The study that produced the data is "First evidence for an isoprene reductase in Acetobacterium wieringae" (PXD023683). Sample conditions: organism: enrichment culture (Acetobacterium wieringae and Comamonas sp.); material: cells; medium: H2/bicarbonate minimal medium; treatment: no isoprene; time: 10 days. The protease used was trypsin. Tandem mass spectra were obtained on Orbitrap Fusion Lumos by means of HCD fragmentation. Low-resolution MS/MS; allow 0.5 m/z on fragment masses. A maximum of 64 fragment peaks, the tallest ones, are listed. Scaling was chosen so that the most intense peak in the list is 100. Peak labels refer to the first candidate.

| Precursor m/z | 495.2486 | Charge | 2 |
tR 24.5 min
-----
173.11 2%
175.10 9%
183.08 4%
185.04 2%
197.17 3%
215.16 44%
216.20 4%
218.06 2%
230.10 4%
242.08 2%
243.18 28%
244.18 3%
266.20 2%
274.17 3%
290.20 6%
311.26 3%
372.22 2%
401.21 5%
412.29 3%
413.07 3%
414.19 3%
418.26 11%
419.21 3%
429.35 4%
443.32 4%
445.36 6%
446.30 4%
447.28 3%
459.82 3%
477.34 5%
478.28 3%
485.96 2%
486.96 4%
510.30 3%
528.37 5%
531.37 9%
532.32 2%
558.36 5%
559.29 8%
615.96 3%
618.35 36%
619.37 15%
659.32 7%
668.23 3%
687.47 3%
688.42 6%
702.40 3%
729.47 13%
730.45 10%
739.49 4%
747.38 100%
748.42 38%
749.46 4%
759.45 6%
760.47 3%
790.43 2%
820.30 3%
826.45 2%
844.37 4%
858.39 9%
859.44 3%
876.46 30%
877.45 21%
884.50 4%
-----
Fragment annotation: 175.10 = y1+; 290.20 = y2+; 418.26 = y3+; 531.37 = y4+; 618.35 = y5+; 747.38 = y6+; 876.46 = y7+; 243.18 = b2+; 372.22 = b3+; 401.21 = y3-NH3+; 729.47 = y6-H2O+; 858.39 = y7-H2O+; 215.16 = a2+; 419.21 = y3+ isotope; 532.32 = y4+ isotope; 619.37 = y5+ isotope; 748.42 = y6+ isotope; 877.45 = y7+ isotope
ID: LEESLQDR [0.99]
Modifications: none
Calculated mass: 988.4825 Da
Mass error: +0.1 ppm
Cleavages seen: 7 of 7
Observed mass: 988.483 Da
Order taken from the database: none